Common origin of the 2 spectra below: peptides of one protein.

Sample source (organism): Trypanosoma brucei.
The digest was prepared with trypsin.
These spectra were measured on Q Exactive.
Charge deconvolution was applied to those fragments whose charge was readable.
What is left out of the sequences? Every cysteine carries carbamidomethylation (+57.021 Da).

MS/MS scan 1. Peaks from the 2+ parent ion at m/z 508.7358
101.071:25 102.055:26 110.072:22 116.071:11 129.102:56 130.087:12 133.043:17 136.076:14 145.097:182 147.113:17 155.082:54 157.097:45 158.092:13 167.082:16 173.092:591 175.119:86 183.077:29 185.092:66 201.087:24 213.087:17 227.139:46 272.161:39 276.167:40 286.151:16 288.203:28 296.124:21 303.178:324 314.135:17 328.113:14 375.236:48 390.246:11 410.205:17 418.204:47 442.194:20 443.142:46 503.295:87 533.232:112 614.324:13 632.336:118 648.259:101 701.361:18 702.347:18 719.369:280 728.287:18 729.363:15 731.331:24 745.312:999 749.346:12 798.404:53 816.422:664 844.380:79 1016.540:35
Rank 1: TAVPDDDQR 0.99
Identified fragments: Imm-Q = 101.071; a2 = 145.097; b2-H2O = 155.082; y1-NH3 = 158.092; b2 = 173.092; y1 = 175.119; int. PD-CO = 185.092; int. PD = 213.087; b3 = 272.161; y2-NH3 = 286.151; y2 = 303.178; int. PDD = 328.113; y3 = 418.204; int. PDDD = 443.142; y4 = 533.232; y5 = 648.259; y6-NH3 = 728.287; y6 = 745.312; y7 = 844.380

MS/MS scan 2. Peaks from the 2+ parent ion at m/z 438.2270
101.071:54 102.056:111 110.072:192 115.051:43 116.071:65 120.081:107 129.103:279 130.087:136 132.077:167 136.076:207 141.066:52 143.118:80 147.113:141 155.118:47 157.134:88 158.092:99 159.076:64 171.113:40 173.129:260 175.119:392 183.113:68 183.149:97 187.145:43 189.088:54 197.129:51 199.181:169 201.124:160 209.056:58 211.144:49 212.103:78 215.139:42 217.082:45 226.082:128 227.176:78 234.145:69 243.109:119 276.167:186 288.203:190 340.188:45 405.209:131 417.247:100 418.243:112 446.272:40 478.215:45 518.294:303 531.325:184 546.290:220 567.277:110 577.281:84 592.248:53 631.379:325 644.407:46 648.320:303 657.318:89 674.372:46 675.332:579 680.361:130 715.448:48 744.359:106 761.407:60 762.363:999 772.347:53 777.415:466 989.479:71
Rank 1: LSEEELR 0.99
Identified fragments: Imm-E = 102.056; y1-NH3 = 158.092; a2 = 173.129; y1 = 175.119; b2-H2O = 183.113; b2 = 201.124; y2 = 288.203; y3 = 417.247; y4 = 546.290; y5-H2O = 657.318; y5 = 675.332; y6-H2O = 744.359; y6 = 762.363

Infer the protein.
C3H1-type domain-containing protein (Tb11.46.0009, Q386W1).

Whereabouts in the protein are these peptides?
LSEEELR (35-41), TAVPDDDQR (42-50).

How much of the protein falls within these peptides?
That is 16 of 517 residues, so 3%.